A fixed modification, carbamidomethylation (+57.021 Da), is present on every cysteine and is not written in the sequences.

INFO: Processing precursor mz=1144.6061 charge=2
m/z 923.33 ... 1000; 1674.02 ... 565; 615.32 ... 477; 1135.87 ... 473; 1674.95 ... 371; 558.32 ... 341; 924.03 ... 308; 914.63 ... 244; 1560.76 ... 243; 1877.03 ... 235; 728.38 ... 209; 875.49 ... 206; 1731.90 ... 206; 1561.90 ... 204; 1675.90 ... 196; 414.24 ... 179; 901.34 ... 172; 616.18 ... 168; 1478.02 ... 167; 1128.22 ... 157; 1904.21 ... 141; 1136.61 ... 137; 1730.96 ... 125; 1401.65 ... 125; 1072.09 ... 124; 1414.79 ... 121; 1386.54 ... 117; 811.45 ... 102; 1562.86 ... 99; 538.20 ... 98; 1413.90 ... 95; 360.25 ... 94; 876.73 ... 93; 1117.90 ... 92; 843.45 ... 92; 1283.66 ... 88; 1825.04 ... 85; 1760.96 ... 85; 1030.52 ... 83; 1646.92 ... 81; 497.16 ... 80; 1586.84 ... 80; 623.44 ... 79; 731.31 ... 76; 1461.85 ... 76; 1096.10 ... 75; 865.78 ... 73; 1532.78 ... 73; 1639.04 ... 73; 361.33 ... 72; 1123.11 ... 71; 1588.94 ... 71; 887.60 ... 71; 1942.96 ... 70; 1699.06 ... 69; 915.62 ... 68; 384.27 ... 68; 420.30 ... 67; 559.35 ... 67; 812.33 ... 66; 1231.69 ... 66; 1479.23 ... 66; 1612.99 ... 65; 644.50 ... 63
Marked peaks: 360.25 y4, 558.32 y6 +PT, 615.32 y7 +G, 728.38 y8 +L, 875.49 y9 +F, 923.33 y18²⁺, 811.45 b8, 1560.76 b15, 1674.02 b16 +L, 1942.96 y19-NH3, 1283.66 b13-NH3, 1532.78 a15, 1730.96 b17 or y17-NH3, 1135.87 parent-H2O²⁺, 616.18 y7+i, 812.33 b8+i, 1561.90 b15+i, 1674.95 b16+i
Suggested sequence: AGISDPNRPTGSFLFLGPTGVGK
Match confidence: fairly confident, 90%
Elemental formula: C103H162N28O31; Matched intensity: 49%; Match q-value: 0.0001; Precursor neutral mass: 2287.198 Da; Order taken from the database: A1-D5, P6-R8, P9-L14, P18-T19, G20-K23

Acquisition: The sample was taken from Cutibacterium granulosum DSM 20700. Digestion: trypsin. Spectra were acquired by CID fragmentation; the instrument was Orbitrap Fusion Lumos. Expect fragment mass errors of up to 0.5 m/z.